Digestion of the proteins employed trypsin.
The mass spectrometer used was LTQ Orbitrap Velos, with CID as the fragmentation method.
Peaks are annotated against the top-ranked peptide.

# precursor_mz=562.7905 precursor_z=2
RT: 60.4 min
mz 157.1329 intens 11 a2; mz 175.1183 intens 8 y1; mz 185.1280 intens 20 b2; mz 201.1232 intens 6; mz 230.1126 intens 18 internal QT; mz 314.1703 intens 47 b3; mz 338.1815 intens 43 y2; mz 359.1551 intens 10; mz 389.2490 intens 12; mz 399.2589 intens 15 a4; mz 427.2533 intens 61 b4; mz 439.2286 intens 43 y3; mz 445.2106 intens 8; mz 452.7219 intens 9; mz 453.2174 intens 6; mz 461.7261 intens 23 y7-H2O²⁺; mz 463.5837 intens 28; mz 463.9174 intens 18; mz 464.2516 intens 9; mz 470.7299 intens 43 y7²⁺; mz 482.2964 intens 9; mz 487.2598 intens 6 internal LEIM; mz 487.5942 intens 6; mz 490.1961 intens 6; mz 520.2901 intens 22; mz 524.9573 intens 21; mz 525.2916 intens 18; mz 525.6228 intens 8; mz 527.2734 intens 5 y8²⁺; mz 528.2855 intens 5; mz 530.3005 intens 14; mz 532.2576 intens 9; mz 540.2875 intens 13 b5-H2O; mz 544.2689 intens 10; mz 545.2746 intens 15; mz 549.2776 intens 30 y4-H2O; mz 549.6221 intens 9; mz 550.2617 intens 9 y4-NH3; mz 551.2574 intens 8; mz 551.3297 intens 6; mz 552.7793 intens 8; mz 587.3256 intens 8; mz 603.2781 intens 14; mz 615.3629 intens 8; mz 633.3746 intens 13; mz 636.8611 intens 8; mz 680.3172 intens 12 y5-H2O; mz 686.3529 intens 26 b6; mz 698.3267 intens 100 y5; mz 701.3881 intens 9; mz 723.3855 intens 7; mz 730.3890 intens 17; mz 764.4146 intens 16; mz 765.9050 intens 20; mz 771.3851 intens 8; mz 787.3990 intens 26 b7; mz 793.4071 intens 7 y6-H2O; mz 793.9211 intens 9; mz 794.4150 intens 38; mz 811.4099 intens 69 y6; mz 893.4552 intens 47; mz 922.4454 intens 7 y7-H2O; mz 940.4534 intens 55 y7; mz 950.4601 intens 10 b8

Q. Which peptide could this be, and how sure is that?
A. ALEIMQTYR [very high, 99%]

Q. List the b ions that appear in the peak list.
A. b2, b3, b4, b6, b7 and b8.

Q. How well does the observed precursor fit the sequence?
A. The expected m/z is 562.7921, making the error -2.8 ppm.